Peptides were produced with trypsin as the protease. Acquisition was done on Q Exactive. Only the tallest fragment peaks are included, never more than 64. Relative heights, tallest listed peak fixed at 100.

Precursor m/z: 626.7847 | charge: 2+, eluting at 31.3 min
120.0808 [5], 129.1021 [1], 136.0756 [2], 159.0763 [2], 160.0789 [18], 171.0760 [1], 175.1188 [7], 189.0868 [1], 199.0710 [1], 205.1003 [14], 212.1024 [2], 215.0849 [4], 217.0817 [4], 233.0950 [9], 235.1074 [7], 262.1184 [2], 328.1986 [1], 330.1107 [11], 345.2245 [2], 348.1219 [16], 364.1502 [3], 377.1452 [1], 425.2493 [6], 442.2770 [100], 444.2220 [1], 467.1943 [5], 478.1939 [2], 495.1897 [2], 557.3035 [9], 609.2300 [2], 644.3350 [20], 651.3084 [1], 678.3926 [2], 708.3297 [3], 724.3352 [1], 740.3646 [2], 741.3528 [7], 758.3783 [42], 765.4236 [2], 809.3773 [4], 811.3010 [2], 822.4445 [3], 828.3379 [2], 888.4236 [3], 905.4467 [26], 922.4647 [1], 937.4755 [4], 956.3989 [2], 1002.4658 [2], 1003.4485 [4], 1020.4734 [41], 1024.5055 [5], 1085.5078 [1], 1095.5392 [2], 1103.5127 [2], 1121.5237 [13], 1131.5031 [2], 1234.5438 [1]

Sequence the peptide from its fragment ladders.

Converting the precursor at m/z 626.7847 (2+) to neutral mass gives 1251.555 Da.

y ions read from the C-terminal end; the starting point is water plus a proton (19.018):
y1 175.1188: +156.1010 = R
y3 345.2245: +170.1057 = a gap that fits A + V, or G + L/I (order open)
y4 442.2770: +97.0525 = P
y5 557.3035: +115.0265 = D
y6 644.3350: +87.0315 = S
y7 758.3783: +114.0433 = N
y8 905.4467: +147.0684 = F
y9 1020.4734: +115.0267 = D
y10 1121.5237: +101.0503 = T
Remaining mass between the last y ion and MH+: 131.04 = M

With a proton (1.007) as the starting point, the b ladder from the N-terminus reads:
b2 233.0950: +232.0877 = a gap that fits M + T (order open)
b3 348.1219: +115.0269 = D
b4 495.1897: +147.0678 = F
b5 609.2300: +114.0403 = N

Result: MTDFNSDP[170.1057 Da]R, incomplete where a mass is shown.

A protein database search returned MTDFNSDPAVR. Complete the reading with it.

The gap of 170.1057 is AV, calculated 170.106.
Peptide mass: 1251.555 Da (calculated).

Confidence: almost certain
Annotation: 175.12 y1, 345.22 y3, 442.28 y4, 557.30 y5, 644.34 y6, 758.38 y7, 905.45 y8, 1020.47 y9, 1121.52 y10, 233.10 b2, 348.12 b3, 495.19 b4, 609.23 b5, 328.20 y3-NH3, 425.25 y4-NH3, 740.36 y7-H2O, 741.35 y7-NH3, 888.42 y8-NH3, 444.22 y8-H2O^2, 1002.47 y9-H2O, 1003.45 y9-NH3, 1103.51 y10-H2O, 215.08 b2-H2O, 330.11 b3-H2O, 205.10 a2, 467.19 a4, 189.09 internal-TD-CO, 199.07 internal-TD-H2O, 217.08 internal-TD, 262.12 internal-FN, 364.15 internal-TDF, 377.15 internal-DFN, 478.19 internal-TDFN, 120.08 Imm-F